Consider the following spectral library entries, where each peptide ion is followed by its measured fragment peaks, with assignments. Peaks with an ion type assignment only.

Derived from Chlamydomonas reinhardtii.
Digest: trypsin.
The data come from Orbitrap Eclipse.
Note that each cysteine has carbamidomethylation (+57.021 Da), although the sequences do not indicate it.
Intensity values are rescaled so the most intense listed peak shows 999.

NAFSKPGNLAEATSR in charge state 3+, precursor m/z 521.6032
158.092 380 a2
173.092 61 internal-AT
175.119 48 y1
186.087 260 b2
201.087 45 internal-AE
216.134 83 internal-SK
262.151 34 y2
317.661 22 y6²⁺
333.155 122 b3
363.199 74 y3
382.209 27 internal-PGNL
434.235 201 y4
456.732 23 b9-NH3²⁺
465.245 49 b9²⁺
508.262 147 y10²⁺
515.599 73 precursor-H2O³⁺
515.929 98 precursor-NH3³⁺
545.267 28 y5-H2O
563.278 408 y5
572.310 124 y11²⁺
615.825 367 y12²⁺
634.315 276 y6
680.354 38 y13-H2O²⁺
689.359 999 y13²⁺
724.878 93 y14²⁺
747.398 54 y7
799.373 38 b8-NH3
816.399 29 b8
817.403 30 b8 iso1
918.462 38 y9
1015.516 482 y10
Probability: 0.99